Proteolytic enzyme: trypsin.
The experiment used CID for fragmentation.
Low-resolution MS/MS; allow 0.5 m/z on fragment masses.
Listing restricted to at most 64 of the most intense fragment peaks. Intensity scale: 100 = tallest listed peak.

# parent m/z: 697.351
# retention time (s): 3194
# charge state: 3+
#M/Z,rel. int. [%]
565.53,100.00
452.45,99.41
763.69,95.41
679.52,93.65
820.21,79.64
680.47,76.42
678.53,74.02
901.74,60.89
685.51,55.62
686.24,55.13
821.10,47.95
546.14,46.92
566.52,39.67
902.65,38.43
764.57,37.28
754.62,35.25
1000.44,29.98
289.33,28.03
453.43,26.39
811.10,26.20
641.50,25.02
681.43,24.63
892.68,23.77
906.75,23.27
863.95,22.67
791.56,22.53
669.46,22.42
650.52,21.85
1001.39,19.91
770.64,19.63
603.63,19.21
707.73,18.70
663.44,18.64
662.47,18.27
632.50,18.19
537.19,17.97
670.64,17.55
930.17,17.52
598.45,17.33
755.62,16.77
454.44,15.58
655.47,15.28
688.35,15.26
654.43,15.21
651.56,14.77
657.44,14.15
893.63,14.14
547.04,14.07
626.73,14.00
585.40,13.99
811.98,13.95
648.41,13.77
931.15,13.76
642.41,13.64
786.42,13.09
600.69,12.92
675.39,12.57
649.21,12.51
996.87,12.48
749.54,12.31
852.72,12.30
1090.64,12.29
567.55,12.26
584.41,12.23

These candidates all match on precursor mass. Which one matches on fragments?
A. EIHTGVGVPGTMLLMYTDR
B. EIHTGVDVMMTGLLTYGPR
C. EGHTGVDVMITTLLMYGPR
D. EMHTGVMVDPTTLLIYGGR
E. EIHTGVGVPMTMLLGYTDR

D, peptide EMHTGVMVDPTTLLIYGGR. The b and y ions that match come to 3 for A, 2 for B, 2 for C, 17 for D and 2 for E.

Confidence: firm
Matched peaks:
289.33: y3
452.45: y4
453.43: y4 13C
546.14: y10++
565.53: y5
566.52: y5 13C
603.63: y11++
650.52: b12++
655.47: b6
678.53: y6
754.62: b14-H2O++
763.69: b14++
786.42: b7
791.56: y7
820.21: b15++
892.68: y8
893.63: y8 13C
901.74: b16++
930.17: b17++
1000.44: b9
1001.39: b9 13C
1090.64: y10